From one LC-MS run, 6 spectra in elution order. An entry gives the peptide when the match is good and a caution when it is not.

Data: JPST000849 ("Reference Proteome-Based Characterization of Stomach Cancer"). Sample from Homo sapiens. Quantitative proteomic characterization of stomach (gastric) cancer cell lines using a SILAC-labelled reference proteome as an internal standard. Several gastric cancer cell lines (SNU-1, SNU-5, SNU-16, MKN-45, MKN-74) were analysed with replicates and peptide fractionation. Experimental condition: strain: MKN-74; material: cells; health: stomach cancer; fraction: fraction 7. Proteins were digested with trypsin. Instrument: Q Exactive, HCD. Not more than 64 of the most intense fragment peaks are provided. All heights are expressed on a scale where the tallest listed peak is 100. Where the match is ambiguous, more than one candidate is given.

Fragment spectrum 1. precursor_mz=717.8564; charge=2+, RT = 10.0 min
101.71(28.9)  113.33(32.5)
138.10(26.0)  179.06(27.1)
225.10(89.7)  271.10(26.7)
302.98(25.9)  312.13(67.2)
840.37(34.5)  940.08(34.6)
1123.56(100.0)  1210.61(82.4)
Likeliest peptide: SHSPSASQSGSQLR[+6.0201]
Certainty: 60%
Close rivals: other [40%]
Peak assignments: 1123.56 = y11+, 1210.61 = y12+, 225.10 = b2+, 312.13 = b3+

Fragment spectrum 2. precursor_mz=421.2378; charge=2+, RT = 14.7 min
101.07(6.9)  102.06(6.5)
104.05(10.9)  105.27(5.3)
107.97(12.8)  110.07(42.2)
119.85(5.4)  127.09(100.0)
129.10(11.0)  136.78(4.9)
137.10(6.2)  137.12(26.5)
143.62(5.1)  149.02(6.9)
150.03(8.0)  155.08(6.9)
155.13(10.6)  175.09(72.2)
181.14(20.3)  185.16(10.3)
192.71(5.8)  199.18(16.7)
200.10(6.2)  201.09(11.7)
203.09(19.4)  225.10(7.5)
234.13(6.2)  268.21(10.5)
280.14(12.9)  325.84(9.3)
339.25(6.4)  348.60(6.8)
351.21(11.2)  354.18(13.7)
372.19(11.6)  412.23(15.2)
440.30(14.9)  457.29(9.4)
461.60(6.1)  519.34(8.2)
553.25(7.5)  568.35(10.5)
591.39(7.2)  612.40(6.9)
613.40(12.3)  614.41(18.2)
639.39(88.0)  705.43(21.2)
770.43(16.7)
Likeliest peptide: AMAQTAIK[+8.0142]
Certainty: 99%
Precursor mass error: -1.0 ppm
Backbone bonds with an ion: 7 of 7
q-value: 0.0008
Order taken from the database: none
Peak assignments: 155.13 = y1+, 268.21 = y2+, 339.25 = y3+, 440.30 = y4+, 568.35 = y5+, 639.39 = y6+, 770.43 = y7+, 203.09 = b2+, 137.12 = y1-H2O+, 175.09 = a2+, 412.23 = parent-H2O++, 372.19 = AQTA internal, 101.07 = imm(Q), 104.05 = imm(M)

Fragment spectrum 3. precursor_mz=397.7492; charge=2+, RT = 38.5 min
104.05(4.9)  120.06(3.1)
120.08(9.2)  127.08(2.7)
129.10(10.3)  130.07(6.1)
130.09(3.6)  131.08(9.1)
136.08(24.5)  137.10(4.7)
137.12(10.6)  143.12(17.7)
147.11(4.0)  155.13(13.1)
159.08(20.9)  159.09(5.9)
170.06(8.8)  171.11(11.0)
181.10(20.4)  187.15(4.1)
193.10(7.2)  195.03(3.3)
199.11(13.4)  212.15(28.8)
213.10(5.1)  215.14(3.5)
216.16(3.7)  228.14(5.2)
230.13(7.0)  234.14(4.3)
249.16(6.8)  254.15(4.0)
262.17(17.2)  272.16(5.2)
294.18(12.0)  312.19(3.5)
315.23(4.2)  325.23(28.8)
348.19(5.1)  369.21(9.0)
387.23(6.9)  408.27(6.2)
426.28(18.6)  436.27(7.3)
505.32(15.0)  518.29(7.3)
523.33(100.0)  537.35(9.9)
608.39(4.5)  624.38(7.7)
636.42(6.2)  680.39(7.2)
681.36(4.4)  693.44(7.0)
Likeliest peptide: TGIPTLGK[+8.0142]
Certainty: 99%
Precursor mass error: +6.2 ppm
Backbone bonds with an ion: 7 of 7
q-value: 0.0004
Order taken from the database: none
Peak assignments: 155.13 = y1+, 212.15 = y2+, 325.23 = y3+, 426.28 = y4+, 523.33 = y5+, 262.17 = y5++, 636.42 = y6+, 693.44 = y7+, 159.08 = b2+, 272.16 = b3+, 369.21 = b4+, 137.12 = y1-H2O+, 408.27 = y4-H2O+, 505.32 = y5-H2O+, 254.15 = b3-H2O+, 131.08 = a2+, 143.12 = GI-CO internal, 171.11 = GI internal, 181.10 = PT-H2O internal, 187.15 = TL-CO internal, 199.11 = PT internal, 215.14 = TL internal, 294.18 = IPT-H2O internal, 312.19 = IPT internal

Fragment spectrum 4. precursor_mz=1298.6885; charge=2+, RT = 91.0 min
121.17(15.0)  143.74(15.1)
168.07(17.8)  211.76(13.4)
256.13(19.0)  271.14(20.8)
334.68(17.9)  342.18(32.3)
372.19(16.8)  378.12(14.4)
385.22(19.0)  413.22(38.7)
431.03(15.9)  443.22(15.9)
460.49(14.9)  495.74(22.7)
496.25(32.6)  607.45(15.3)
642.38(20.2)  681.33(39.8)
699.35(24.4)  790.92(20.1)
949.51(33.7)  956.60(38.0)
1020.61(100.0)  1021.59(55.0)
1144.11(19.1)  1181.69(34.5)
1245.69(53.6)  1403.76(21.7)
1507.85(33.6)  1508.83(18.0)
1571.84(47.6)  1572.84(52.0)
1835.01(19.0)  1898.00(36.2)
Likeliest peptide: GAAAAATGQPGTAPAGTPGAPPLAGM[+15.9949]AIVK[+8.0142]
Certainty: 90%
Precursor mass error: +2.1 ppm
Backbone bonds with an ion: 9 of 29
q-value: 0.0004
Order taken from the database: G1-A4, T7-Q9, P10-A13, P14-A15, G16-T17, P18-A20, P21-A24, G25-K30
Peak assignments: 642.38 = y6+, 1020.61 = y10+, 1245.69 = y13+, 1403.76 = y15+, 1571.84 = y17+, 1898.00 = y21+, 949.51 = y21++, 271.14 = b4+, 342.18 = b5+, 413.22 = b6+, 699.35 = b9+, 956.60 = y10-CH4SO+, 496.25 = b7-H2O+, 681.33 = b9-H2O+, 385.22 = a6+, 256.13 = PGT internal, 1572.84 = y17+ M+1

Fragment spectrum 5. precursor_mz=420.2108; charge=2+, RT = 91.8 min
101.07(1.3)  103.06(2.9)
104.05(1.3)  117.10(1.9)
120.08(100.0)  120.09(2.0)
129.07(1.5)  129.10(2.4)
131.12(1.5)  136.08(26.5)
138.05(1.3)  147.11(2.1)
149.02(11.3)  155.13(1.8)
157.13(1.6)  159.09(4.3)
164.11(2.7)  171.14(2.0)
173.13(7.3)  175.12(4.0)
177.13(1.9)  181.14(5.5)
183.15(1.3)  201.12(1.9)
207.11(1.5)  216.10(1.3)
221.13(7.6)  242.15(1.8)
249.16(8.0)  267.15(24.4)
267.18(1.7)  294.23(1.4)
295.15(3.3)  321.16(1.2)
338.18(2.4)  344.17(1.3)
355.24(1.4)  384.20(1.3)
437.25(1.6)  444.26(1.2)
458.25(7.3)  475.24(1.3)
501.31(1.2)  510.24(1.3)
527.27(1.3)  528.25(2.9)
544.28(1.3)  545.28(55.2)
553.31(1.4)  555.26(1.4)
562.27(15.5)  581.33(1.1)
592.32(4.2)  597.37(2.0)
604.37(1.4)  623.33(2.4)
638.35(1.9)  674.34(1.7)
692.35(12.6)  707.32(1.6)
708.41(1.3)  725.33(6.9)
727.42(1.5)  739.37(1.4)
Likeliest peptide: FFSGYGR[+6.0201]
Certainty: 98%
Precursor mass error: +0.2 ppm
Backbone bonds with an ion: 4 of 6
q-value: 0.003
Order taken from the database: G4-G6
Peak assignments: 181.14 = y1+, 458.25 = y4+, 545.28 = y5+, 692.35 = y6+, 295.15 = b2+, 164.11 = y1-NH3+, 384.20 = y3-NH3+, 527.27 = y5-H2O+, 528.25 = y5-NH3+, 674.34 = y6-H2O+, 267.15 = a2+, 120.08 = imm(F), 136.08 = imm(Y)

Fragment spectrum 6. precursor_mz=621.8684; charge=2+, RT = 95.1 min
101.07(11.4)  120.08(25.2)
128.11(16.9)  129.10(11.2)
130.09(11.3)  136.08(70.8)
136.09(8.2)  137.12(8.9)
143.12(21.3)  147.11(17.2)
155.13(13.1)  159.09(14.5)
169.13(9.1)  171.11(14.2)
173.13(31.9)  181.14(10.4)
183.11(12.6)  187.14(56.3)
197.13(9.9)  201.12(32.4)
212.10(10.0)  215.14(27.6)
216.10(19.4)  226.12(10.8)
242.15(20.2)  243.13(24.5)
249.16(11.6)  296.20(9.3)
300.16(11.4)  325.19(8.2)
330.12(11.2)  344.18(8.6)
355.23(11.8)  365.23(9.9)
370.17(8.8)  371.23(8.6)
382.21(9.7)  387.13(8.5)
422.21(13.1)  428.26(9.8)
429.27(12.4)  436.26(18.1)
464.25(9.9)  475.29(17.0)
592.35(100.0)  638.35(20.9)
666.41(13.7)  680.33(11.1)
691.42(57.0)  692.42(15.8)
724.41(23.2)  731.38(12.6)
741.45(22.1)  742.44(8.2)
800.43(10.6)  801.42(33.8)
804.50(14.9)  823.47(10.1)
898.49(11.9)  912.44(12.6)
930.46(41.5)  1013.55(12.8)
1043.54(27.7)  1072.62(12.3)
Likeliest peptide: GLGPNLVGVAPSR[+6.0201]
Certainty: 99%
Precursor mass error: +2.8 ppm
Backbone bonds with an ion: 8 of 12
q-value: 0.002
Order taken from the database: G1-L2, G3-P4, G8-V9, P11-S12
Peak assignments: 181.14 = y1+, 365.23 = y3+, 436.26 = y4+, 592.35 = y6+, 691.42 = y7+, 804.50 = y8+, 1072.62 = y11+, 171.11 = b2+, 325.19 = b4+, 422.21 = b5-NH3+, 143.12 = a2+